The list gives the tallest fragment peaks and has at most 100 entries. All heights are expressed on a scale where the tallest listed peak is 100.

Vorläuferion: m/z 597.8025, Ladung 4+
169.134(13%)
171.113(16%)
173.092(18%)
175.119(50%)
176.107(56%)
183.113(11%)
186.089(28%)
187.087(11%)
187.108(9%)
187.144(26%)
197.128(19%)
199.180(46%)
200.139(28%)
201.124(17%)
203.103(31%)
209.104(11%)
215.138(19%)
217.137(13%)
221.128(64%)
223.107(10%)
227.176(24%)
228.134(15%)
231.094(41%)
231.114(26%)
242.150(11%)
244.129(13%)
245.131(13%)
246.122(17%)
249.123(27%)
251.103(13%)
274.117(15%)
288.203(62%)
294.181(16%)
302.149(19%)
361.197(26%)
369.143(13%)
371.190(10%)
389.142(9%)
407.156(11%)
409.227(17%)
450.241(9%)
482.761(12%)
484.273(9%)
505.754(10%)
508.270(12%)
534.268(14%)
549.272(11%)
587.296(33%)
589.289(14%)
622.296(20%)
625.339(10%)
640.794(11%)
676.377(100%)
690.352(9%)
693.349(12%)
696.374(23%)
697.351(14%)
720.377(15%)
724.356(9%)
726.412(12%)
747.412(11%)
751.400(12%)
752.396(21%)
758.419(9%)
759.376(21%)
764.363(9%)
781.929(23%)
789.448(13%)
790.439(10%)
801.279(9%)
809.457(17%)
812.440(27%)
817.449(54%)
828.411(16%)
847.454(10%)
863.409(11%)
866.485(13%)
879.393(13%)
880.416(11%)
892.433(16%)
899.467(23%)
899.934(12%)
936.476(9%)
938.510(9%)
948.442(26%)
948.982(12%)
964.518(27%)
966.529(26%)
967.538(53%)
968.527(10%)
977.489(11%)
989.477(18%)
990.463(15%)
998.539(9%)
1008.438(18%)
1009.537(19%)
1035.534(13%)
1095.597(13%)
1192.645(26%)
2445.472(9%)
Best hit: FTAATLEHGMHPPVSPKPEWR
Assignment confidence: almost certain
Molecular formula: C109H162N30O29S | Theoretical neutral mass: 2387.1845 Da | Matched intensity: 24% | Residues whose order the peaks leave open: F1-T2, A4-T5, E7-H8, G9-H11, P16-K17, P18-E19
Peak assignments: y1+ at 175.119; a2+ at 221.128; b2-H2O+ at 231.114; int TAA at 244.129; b2+ at 249.123; int PPV at 294.181; b3-H2O+ at 302.149; y2+ at 361.197; y7++ at 450.241; y4+ at 587.296; y18+++ at 690.352; y13++ at 759.376; y6+ at 812.440; b16-H2O++ at 828.411; y15++ at 892.433; y7+ at 899.467; y16++ at 948.982; y8+ at 998.539; y9+ at 1095.597; y10+ at 1192.645

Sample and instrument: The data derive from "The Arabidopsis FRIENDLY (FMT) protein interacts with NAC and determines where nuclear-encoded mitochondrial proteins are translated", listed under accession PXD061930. The material is from Arabidopsis thaliana. Experimental condition: material: seedlings; time: 8 days growth, 6 h biotin labelling; medium: liquid medium; extract: streptavidin-purified biotinylated proteins, on-bead trypsin digest. The peptides come from proteins digested with trypsin. The mass spectrometer used for acquisition was Q Exactive Plus.